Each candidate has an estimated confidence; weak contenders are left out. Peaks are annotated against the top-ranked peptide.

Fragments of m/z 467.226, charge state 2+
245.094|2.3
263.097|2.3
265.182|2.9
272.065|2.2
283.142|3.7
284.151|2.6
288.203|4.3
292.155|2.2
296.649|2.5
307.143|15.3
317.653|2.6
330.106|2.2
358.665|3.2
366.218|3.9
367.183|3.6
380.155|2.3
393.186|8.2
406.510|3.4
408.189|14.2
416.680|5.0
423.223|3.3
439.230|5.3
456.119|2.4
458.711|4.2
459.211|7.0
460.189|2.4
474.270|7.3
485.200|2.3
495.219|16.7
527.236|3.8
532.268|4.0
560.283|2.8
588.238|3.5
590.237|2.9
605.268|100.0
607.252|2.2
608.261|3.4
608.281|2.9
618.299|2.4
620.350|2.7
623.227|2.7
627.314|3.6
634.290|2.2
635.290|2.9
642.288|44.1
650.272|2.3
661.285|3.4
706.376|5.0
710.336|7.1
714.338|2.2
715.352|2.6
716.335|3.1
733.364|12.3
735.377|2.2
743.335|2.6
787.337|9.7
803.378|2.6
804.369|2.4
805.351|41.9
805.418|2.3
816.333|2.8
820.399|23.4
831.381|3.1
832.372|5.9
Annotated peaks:
y2	307.143
y3	408.189
y4	495.219
y5	642.288
y6	805.351
b3	439.230
b5	627.314
b6	787.337
prec-NH3++	458.711
Proposed sequence: KYFSTC[+57.0215]K
Chance of being right: 99%
Molecular formula: C42H64N10O12S | Calculated monoisotopic mass: 932.4426 Da | Share of listed intensity explained: 33% | Precursor neutral mass: 932.437 Da | Residues the ladder does not order: none

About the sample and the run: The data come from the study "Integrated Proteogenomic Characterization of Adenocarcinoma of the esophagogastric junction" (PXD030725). Material from Homo sapiens was analysed. The sample: material: esophagogastric junction tissue. The digestion used trypsin. The instrument used was autoflex.